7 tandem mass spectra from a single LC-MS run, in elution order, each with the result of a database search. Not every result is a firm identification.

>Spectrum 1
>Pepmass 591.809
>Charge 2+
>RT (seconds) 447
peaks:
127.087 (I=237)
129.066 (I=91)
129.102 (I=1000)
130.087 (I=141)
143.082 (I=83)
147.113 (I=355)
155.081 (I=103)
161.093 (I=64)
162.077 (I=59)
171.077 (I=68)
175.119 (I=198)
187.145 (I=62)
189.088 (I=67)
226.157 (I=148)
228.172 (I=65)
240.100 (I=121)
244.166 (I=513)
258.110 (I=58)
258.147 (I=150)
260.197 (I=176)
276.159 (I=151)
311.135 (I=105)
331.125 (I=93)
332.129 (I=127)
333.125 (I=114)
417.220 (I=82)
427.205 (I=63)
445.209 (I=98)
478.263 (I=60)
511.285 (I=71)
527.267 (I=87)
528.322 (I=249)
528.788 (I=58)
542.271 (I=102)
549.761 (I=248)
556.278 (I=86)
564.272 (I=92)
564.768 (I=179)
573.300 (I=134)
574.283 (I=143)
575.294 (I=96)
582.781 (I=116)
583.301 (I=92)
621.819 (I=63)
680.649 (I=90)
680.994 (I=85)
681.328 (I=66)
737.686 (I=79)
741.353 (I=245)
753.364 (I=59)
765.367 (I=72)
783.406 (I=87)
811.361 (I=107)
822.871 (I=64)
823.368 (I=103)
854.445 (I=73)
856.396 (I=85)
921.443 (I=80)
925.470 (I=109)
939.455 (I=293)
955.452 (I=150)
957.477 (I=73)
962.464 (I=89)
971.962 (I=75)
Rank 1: KPEGAGQVGDPK (prob. 80%); else anything else (prob. 20%)
Peak assignments: 147.11 [y1]; 244.17 [y2]; 226.16 [b2]; 939.46 [b10]; 129.10 [y1-H2O]; 130.09 [y1-NH3]; 921.44 [b10-H2O]; 583.30 [p-NH3^2]

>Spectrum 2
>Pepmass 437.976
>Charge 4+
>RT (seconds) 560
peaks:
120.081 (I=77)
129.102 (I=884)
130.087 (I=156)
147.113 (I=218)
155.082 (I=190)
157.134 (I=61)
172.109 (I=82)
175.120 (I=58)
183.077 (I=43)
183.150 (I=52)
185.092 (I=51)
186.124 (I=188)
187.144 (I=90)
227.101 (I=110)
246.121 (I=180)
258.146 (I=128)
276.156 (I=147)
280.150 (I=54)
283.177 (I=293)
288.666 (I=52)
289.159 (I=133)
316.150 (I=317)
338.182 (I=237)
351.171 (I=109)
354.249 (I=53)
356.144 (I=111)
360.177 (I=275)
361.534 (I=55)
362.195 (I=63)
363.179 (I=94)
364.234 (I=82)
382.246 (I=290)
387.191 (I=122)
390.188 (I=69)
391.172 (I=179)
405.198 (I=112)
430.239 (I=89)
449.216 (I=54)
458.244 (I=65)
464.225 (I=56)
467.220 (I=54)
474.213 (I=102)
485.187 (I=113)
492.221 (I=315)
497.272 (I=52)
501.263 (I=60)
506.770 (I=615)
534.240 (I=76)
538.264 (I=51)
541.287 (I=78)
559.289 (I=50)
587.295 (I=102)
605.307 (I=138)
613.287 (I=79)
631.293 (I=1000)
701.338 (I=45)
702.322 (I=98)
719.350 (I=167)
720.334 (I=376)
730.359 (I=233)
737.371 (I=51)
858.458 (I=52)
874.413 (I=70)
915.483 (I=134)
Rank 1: QAAHTLDPGKVPEEEK (prob. 99%)
Residues the ladder does not order: Q1-D7
Peak assignments: 147.11 [y1]; 276.16 [y2]; 405.20 [y3]; 534.24 [y4]; 631.29 [y5]; 316.15 [y5^2]; 730.36 [y6]; 858.46 [y7]; 915.48 [y8]; 458.24 [y8^2]; 506.77 [y9^2]; 338.18 [y9^3]; 129.10 [y1-H2O]; 130.09 [y1-NH3]; 258.15 [y2-H2O]; 387.19 [y3-H2O]; 613.29 [y5-H2O]; 183.08 [b2-NH3]; 390.19 [b4-H2O]; 391.17 [b4-NH3]; 492.22 [b5-NH3]; 246.12 [b5-H2O^2]; 605.31 [b6-NH3]; 719.35 [b7-H2O]; 720.33 [b7-NH3]; 360.18 [b7-H2O^2]; 874.41 [b9-NH3]; 501.26 [b10-H2O^2]; 172.11 [a2]; 155.08 [int. PG]; 186.12 [int. GK]; 227.10 [int. PE]; 283.18 [int. PGK]; 356.14 [int. PEE]; 382.25 [int. PGKV]; 485.19 [int. PEEE]

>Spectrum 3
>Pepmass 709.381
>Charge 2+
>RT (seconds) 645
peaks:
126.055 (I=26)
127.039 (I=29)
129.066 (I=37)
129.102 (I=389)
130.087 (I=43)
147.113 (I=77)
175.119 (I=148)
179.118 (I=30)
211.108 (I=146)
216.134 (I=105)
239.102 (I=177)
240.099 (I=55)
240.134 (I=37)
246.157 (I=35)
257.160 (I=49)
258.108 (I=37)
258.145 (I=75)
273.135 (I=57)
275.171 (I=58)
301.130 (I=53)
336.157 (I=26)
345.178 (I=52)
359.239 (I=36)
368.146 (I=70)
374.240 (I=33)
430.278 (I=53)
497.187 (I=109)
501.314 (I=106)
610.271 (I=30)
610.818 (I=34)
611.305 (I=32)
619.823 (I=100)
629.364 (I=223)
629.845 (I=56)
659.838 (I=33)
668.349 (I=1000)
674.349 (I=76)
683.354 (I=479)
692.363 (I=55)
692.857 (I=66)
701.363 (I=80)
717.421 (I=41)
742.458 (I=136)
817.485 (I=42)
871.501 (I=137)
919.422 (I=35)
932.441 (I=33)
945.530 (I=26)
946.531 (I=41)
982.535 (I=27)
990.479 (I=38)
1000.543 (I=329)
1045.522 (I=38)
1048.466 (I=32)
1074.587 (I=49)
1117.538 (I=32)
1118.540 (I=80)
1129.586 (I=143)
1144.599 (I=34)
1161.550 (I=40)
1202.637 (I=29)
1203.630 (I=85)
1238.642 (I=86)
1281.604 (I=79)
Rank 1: SKEQEVTELVQK (prob. 90%)
Residues the ladder does not order: S1-K2, E5-V6, T7-L9
Peak assignments: 147.11 [y1]; 275.17 [y2]; 374.24 [y3]; 717.42 [y6]; 945.53 [y8]; 1202.64 [y10]; 216.13 [b2]; 345.18 [b3]; 129.10 [y1-H2O]; 130.09 [y1-NH3]; 257.16 [y2-H2O]; 258.15 [y2-NH3]

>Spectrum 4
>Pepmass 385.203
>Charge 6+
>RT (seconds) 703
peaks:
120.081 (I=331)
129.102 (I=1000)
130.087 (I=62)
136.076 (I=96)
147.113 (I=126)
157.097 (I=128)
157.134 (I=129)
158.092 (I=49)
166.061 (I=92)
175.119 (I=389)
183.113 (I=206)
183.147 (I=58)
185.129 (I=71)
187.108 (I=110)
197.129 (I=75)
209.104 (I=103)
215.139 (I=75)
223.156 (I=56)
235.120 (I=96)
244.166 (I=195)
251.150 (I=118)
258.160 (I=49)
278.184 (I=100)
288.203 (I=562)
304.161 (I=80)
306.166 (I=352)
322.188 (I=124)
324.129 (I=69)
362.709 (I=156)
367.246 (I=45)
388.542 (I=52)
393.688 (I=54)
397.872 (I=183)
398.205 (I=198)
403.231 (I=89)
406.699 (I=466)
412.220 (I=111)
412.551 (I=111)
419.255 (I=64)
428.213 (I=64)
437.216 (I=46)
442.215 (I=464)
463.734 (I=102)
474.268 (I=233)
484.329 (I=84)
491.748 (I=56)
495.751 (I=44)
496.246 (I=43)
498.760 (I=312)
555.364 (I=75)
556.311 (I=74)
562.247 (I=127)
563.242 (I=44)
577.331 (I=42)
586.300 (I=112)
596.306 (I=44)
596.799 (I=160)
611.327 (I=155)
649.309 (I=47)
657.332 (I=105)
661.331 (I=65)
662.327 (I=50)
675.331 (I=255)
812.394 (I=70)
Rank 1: QVVPHEHRPEMELLHADLR (prob. 90%)
Residues the ladder does not order: Q1-E12
Peak assignments: 175.12 [y1]; 288.20 [y2]; 403.23 [y3]; 474.27 [y4]; 611.33 [y5]; 306.17 [y5^2]; 362.71 [y6^2]; 419.26 [y7^2]; 158.09 [y1-NH3]; 596.31 [b10-H2O^2]; 596.80 [b10-NH3^2]; 322.19 [int. LHA]; 324.13 [int. HAD]; 437.22 [int. LHAD]

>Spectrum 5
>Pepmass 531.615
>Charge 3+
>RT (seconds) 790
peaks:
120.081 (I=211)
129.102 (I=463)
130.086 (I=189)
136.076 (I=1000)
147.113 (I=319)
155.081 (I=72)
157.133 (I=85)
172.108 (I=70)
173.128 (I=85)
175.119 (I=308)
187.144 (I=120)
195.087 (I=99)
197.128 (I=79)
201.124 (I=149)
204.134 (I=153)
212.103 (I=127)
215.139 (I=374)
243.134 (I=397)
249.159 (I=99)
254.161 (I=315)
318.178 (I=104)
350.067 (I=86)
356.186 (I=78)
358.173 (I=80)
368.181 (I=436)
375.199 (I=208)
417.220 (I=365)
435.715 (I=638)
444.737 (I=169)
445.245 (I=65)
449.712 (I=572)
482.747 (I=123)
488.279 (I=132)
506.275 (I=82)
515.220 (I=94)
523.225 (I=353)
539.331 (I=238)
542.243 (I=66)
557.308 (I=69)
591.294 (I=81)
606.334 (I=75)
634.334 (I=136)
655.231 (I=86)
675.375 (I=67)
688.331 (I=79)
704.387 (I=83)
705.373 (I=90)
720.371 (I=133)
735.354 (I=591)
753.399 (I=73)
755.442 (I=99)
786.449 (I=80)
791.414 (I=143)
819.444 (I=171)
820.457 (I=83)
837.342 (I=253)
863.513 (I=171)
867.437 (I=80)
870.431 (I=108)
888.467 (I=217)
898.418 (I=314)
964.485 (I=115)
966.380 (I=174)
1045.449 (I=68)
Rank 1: GHPTLQAPSLEDVTK (prob. 90%)
Residues the ladder does not order: G1-H2, P3-L5, E11-T14
Peak assignments: 147.11 [y1]; 591.29 [y5]; 704.39 [y6]; 791.41 [y7]; 888.47 [y8]; 444.74 [y8^2]; 195.09 [b2]; 506.28 [b5]; 634.33 [b6]; 705.37 [b7]; 129.10 [y1-H2O]; 130.09 [y1-NH3]; 688.33 [b7-NH3]; 606.33 [a6]

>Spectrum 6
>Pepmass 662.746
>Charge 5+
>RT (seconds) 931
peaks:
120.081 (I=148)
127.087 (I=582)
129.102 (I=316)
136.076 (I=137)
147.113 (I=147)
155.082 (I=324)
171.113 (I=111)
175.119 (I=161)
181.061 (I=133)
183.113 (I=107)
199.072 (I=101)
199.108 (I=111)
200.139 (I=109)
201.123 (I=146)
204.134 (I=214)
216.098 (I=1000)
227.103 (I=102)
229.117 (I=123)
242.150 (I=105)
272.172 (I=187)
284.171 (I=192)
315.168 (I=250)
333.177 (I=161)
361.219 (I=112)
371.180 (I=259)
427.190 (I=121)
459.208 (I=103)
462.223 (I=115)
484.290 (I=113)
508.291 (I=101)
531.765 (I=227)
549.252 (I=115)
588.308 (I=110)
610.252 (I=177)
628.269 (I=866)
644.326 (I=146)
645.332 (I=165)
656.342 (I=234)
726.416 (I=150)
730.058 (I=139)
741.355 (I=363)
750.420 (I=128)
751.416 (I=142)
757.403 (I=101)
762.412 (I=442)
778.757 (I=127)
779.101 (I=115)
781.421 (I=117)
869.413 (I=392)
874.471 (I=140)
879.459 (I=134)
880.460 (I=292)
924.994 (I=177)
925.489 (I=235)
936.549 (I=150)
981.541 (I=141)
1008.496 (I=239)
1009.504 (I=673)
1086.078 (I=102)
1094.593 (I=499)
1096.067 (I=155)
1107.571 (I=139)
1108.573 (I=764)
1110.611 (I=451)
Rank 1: HTSTSNIQVGPPELTSVSNHISSPLELSIHK (prob. 99%)
Residues the ladder does not order: H1-T4, S5-N6, V9-G10, P12-E13, S16-V17, S18-I21, P24-L25, E26-L27, S28-I29
Peak assignments: 147.11 [y1]; 284.17 [y2]; 484.29 [y4]; 726.42 [y6]; 936.55 [y8]; 1110.61 [y10]; 781.42 [y14^2]; 874.47 [y16^2]; 924.99 [y17^2]; 981.54 [y18^2]; 1094.59 [y20^2]; 730.06 [y20^3]; 762.41 [y21^3]; 427.19 [b4]; 628.27 [b6]; 741.36 [b7]; 371.18 [b7^2]; 869.41 [b8]; 129.10 [y1-H2O]; 1086.08 [y20-NH3^2]; 610.25 [b6-H2O]; 127.09 [int. GP-CO]; 155.08 [int. GP]; 183.11 [int. IS-H2O]; 199.11 [int. PE-CO]; 201.12 [int. IS]; 227.10 [int. PE]; 242.15 [int. IQ]; 925.49 [y17^2+i]
Apparently also in the isolation window: SQVEEELFSVR (2+, m/z 661.83): 175.12 [y1]; 216.10 [b2]; 315.17 [b3]; 361.22 [y3]; 508.29 [y4]; 750.42 [y6]; 879.46 [y7]; 1008.50 [y8]; 1107.57 [y9]

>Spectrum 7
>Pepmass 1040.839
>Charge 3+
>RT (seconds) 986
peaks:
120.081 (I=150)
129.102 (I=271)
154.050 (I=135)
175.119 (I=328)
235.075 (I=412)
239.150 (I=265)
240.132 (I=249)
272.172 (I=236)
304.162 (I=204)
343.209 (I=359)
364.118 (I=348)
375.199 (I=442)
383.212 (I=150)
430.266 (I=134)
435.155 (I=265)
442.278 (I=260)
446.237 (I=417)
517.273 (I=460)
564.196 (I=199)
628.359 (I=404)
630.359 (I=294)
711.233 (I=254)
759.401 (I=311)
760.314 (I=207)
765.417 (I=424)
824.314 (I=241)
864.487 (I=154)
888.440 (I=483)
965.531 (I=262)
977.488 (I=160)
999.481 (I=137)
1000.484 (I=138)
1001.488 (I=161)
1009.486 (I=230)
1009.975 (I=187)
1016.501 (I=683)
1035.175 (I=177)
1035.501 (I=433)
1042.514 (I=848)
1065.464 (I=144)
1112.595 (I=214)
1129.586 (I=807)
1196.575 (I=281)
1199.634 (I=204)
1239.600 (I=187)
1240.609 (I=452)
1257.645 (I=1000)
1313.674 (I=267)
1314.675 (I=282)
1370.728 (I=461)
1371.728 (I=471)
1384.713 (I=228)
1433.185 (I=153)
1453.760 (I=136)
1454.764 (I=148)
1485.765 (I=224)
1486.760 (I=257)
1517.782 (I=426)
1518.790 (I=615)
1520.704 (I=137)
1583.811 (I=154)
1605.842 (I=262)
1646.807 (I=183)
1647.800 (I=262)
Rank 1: QKTGLDSPTGFDSSDVTANSFTVHWVAPR (prob. 99%)
Residues the ladder does not order: Q1-D6, S7-V16
Peak assignments: 175.12 [y1]; 272.17 [y2]; 343.21 [y3]; 442.28 [y4]; 628.36 [y5]; 765.42 [y6]; 383.21 [y6^2]; 864.49 [y7]; 965.53 [y8]; 1112.60 [y9]; 1199.63 [y10]; 1313.67 [y11]; 1384.71 [y12]; 1485.77 [y13]; 1239.60 [y23^2]; 239.15 [b2-H2O]; 240.13 [b2-NH3]; 120.08 [b2-H2O^2]; 1035.18 [p-NH3^3]; 1035.50 [p-NH3^3+i]; 1314.68 [y11+i]; 1486.76 [y13+i]

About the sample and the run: Single run from the rat cardiomyoblast cell line H9c2, labelled GA. Sample details: strain: H9c2. Proteolytic enzyme: trypsin. Note that fragmentation was by HCD.